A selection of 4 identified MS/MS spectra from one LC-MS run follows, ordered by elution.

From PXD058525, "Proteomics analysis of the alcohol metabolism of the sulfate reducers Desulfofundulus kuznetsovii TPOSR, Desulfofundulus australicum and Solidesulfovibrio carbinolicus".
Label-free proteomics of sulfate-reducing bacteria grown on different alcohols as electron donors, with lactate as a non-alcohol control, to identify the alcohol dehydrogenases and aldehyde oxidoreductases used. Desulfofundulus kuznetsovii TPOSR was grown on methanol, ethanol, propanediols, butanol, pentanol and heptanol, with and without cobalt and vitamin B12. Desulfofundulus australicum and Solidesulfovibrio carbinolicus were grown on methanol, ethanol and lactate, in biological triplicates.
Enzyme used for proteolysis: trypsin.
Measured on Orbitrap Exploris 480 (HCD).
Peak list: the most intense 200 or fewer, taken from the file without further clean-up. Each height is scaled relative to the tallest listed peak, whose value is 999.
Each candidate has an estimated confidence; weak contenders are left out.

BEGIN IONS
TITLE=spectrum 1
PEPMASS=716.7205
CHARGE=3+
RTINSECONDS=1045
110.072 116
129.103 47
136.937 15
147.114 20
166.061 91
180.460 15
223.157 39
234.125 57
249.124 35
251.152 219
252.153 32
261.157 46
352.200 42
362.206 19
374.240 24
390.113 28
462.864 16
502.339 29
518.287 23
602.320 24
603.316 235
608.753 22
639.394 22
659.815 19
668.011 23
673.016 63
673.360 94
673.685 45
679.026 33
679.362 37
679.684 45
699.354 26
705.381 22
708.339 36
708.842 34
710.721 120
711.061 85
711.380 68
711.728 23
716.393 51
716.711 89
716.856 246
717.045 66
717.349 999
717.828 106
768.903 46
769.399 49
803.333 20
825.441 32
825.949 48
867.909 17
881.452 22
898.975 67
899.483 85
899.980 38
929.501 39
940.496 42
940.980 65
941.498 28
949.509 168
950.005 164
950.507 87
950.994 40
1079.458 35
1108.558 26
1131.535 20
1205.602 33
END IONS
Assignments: 147.11 (y1 +K); 261.16 (y2 +N); 374.24 (y3 +L); 502.34 (y4 +K); 639.39 (y5 +H); 518.29 (y8++ +HMQ); 768.90 (y13++); 825.44 (y14++ +L); 898.98 (y15++ +F); 949.51 (y16++ +T); 679.03 (y17+++ +H); 251.15 (b2 +IH); 352.20 (b3 +T); 129.10 (y1-H2O); 881.45 (y7-NH3); 940.50 (y16-H2O++); 940.98 (y16-NH3++); 223.16 (a2); 710.72 (prec-H2O+++); 249.12 (int(TF)); 110.07 (imm H); 252.15 (b2 isotope); 679.36 (y17+++ isotope); 711.06 (prec-H2O+++ isotope); 769.40 (y13++ isotope); 825.95 (y14++ isotope); 899.48 (y15++ isotope); 899.98 (y15++ 2nd isotope); 950.01 (y16++ isotope); 950.51 (y16++ 2nd isotope)
Assignment: IHTFLATSELHMQHKLNK
Est. probability: 99%
Mods: none | Monoisotopic mass: 2147.1310 Da | Precursor neutral mass: 2147.140 Da

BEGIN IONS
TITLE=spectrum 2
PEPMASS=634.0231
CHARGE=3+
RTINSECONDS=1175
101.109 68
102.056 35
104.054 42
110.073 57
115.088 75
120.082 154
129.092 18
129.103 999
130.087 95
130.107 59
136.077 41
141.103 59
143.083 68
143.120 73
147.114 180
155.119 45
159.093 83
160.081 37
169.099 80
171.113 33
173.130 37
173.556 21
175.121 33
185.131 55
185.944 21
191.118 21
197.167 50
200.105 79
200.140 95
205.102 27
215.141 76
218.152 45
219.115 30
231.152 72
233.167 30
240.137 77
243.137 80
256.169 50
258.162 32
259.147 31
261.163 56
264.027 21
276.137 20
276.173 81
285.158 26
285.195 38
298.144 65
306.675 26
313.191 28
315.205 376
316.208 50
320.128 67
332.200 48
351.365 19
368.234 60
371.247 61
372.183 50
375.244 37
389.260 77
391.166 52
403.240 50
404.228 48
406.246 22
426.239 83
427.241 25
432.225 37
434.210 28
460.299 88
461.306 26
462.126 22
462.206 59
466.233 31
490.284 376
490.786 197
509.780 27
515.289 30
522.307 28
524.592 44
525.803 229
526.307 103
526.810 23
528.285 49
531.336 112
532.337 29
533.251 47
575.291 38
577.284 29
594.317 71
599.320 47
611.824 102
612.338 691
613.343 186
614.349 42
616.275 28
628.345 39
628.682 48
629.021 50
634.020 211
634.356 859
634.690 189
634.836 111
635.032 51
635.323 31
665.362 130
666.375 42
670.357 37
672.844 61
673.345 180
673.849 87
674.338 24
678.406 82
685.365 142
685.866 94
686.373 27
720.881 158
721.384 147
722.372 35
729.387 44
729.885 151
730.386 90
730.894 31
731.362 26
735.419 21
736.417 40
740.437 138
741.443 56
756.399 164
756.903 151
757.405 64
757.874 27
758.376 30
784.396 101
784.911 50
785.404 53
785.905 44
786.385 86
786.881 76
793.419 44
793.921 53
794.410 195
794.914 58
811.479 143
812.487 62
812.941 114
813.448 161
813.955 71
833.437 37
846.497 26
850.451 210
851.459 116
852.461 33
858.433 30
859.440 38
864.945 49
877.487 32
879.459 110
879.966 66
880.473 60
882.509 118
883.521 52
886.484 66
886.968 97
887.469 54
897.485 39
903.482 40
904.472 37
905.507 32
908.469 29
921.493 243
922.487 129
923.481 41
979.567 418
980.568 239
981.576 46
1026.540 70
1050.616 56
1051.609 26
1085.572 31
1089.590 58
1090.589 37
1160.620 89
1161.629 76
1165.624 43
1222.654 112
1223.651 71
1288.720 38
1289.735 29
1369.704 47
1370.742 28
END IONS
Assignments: 147.11 (y1 +K); 218.15 (y2 +A); 315.21 (y3 +P); 515.29 (y5 +AE); 612.34 (y6 +P); 306.68 (y6++); 740.44 (y7 +K); 811.48 (y8 +A); 406.25 (y8++); 882.51 (y9 +A); 979.57 (y10 +P); 490.28 (y10++); 1050.62 (y11 +A); 525.80 (y11++); 1165.62 (y12 +D); 1222.65 (y13 +G); 611.82 (y13++); 1369.70 (y14 +F); 685.37 (y14++); 720.88 (y15++ +A); 756.40 (y16++ +A); 812.94 (y17++ +L); 886.48 (y18++ +F); 276.17 (b2 +KF); 389.26 (b3 +L); 460.30 (b4 +A); 531.34 (b5 +A); 678.41 (b6 +F); 735.42 (b7 +G); 850.45 (b8 +D); 921.49 (b9 +A); 509.78 (b10++ +P); 1089.59 (b11 +A); 1160.62 (b12 +A); 1288.72 (b13 +K); 793.42 (b16++ +PAE); 877.49 (b18++ +PA); 129.10 (y1-H2O); 130.09 (y1-NH3); 200.14 (y2-H2O); 426.24 (y4-H2O); 594.32 (y6-H2O); 258.16 (b2-H2O); 259.15 (b2-NH3); 371.25 (b3-H2O); 903.48 (b9-H2O); 904.47 (b9-NH3); 784.91 (b16-NH3++); 833.44 (b17-NH3++); 101.11 (a1); 628.35 (prec-NH3+++); 634.02 (prec+++); 115.09 (int(AA-CO)); 141.10 (int(AP-CO)); 143.08 (int(AA)); 169.10 (int(AP)); 185.13 (int(LA)); 191.12 (int(AF-CO)); 219.12 (int(AF)); 233.17 (int(FL-CO)); 240.14 (int(APA)); 256.17 (int(LAA)); 261.16 (int(FL)); 276.14 (int(AFG)); 298.14 (int(PAE)); 320.13 (int(FGD)); 332.20 (int(FLA)); 368.23 (int(PAAK)); 391.17 (int(AFGD)); 403.24 (int(FLAA)); 466.23 (int(PAEPA)); 102.06 (imm E); 120.08 (imm F); 130.11 (y1-H2O isotope); 316.21 (y3 isotope); 427.24 (y4-H2O isotope); 461.31 (b4 isotope); 490.79 (y10++ isotope); 526.31 (y11++ isotope); 526.81 (y11++ 2nd isotope); 532.34 (b5 isotope); 613.34 (y6 isotope); 614.35 (y6 2nd isotope); 628.68 (prec-NH3+++ isotope); 629.02 (prec-NH3+++ 2nd isotope); 685.87 (y14++ isotope); 686.37 (y14++ 2nd isotope); 721.38 (y15++ isotope); 741.44 (y7 isotope); 756.90 (y16++ isotope); 757.41 (y16++ 2nd isotope); 793.92 (b16++ isotope); 812.49 (y8 isotope); 813.45 (y17++ isotope); 813.96 (y17++ 2nd isotope); 851.46 (b8 isotope); 852.46 (b8 2nd isotope); 980.57 (y10 isotope); 981.58 (y10 2nd isotope); 1090.59 (b11 isotope); 1161.63 (b12 isotope); 1223.65 (y13 isotope)
Assignment: KFLAAFGDAPAAKPAEPAK
Est. probability: 99%
Mods: none | Monoisotopic mass: 1899.0254 Da | Precursor neutral mass: 1899.047 Da

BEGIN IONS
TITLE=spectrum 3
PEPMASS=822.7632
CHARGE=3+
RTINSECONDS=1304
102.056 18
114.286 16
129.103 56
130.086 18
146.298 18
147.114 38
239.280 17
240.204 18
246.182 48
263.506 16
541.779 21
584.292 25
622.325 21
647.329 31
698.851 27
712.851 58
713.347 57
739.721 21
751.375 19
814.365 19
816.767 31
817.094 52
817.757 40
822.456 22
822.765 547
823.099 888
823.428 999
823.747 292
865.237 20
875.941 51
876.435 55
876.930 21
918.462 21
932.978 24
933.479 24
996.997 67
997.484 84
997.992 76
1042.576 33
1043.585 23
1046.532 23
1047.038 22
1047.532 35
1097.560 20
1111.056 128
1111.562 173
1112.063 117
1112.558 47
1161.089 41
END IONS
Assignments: 147.11 (y1 +K); 246.18 (y2 +V); 1042.58 (y10); 541.78 (b10++); 647.33 (b12++ +PN); 712.85 (b13++ +M); 875.94 (b17++); 997.00 (b19++ +IE); 1046.53 (b20++ +V); 1111.06 (b21++ +E); 129.10 (y1-H2O); 130.09 (y1-NH3); 816.77 (prec-H2O+++); 817.09 (prec-NH3+++); 822.77 (prec+++); 102.06 (imm E); 713.35 (b13++ isotope); 823.10 (prec+++ isotope); 823.43 (prec+++ 2nd isotope); 876.44 (b17++ isotope); 876.93 (b17++ 2nd isotope); 1043.59 (y10 isotope); 1047.04 (b20++ isotope); 1047.53 (b20++ 2nd isotope); 1111.56 (b21++ isotope); 1112.06 (b21++ 2nd isotope); 1112.56 (b21++ 3rd isotope)
Assignment: VRARPEGMANPNMPTGAIEVEVK
Est. probability: 90%
Mods: none | Monoisotopic mass: 2465.2519 Da | Precursor neutral mass: 2465.268 Da

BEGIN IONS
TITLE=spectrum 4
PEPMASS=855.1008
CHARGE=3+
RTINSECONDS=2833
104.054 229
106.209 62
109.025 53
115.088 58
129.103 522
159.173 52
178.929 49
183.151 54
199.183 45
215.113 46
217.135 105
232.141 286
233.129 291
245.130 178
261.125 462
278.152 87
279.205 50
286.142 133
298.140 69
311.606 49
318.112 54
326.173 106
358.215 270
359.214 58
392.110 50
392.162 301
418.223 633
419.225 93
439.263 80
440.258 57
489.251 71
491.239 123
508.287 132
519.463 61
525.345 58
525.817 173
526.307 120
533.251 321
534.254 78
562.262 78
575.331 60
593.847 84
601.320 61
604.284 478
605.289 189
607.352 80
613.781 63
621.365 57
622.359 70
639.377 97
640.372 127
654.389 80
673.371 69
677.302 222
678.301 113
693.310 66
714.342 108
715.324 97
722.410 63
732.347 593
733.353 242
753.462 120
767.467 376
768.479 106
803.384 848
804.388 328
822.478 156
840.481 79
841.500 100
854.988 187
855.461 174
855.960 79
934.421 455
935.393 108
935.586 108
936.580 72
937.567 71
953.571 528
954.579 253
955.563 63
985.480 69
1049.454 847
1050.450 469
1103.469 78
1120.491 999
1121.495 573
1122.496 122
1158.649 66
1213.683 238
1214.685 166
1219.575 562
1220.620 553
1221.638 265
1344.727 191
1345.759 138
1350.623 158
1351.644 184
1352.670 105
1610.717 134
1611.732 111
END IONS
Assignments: 232.14 (y2 +GR); 418.22 (y3 +W); 533.25 (y4 +D); 604.28 (y5 +A); 732.35 (y6 +Q); 803.38 (y7 +A); 934.42 (y8 +M); 1049.45 (y9 +D); 1120.49 (y10 +A); 1219.58 (y11 +V); 1610.72 (y14 +PYM); 525.35 (b5); 640.37 (b6 +D); 753.46 (b7 +L); 840.48 (b8 +S); 953.57 (b9 +L); 525.82 (b10++ +P); 1213.68 (b11 +Y); 607.35 (b11++); 1344.73 (b12 +M); 722.41 (b13++ +V); 215.11 (y2-NH3); 714.34 (y6-H2O); 715.32 (y6-NH3); 1103.47 (y10-NH3); 622.36 (b6-H2O); 822.48 (b8-H2O); 233.13 (int(PY-CO)); 261.13 (int(PY)); 286.14 (int(VAD)); 318.11 (int(ADM)); 326.17 (int(PLD)); 491.24 (int(PYMV)); 639.38 (int(PLDLSL)); 677.30 (int(PYMVAD)); 104.05 (imm M); 419.23 (y3 isotope); 534.25 (y4 isotope); 605.29 (y5 isotope); 678.30 (int(PYMVAD) isotope); 733.35 (y6 isotope); 804.39 (y7 isotope); 954.58 (b9 isotope); 1050.45 (y9 isotope); 1121.50 (y10 isotope); 1122.50 (y10 2nd isotope); 1214.69 (b11 isotope); 1611.73 (y14 isotope)
Assignment: SVKPLDLSLPYMVADMAQADWGR
Est. probability: 99%
Mods: none | Monoisotopic mass: 2562.2611 Da | Precursor neutral mass: 2562.281 Da